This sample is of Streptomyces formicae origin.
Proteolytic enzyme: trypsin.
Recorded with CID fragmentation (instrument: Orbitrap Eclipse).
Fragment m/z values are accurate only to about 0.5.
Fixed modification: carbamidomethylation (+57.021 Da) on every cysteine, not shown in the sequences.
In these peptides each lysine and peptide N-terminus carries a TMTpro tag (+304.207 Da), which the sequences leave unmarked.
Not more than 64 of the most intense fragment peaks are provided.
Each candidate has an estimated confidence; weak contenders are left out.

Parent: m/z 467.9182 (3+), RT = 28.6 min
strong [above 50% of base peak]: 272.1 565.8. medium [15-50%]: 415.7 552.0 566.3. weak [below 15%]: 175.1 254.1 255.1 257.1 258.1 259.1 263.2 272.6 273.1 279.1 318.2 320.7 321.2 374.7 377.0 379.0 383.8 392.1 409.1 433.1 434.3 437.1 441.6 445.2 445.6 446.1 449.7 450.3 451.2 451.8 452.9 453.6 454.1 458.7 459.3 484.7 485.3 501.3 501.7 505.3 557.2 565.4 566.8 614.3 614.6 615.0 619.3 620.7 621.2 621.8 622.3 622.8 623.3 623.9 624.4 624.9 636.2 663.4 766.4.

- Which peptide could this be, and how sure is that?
  EANPEREPR (confidence 99%)

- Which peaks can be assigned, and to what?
    565.8 b7 2+
  272.1 y2
  484.7 y8 2+
  175.1 y1
  434.3 b1
  501.3 b6 2+
  619.3 b3
  279.1 y4 2+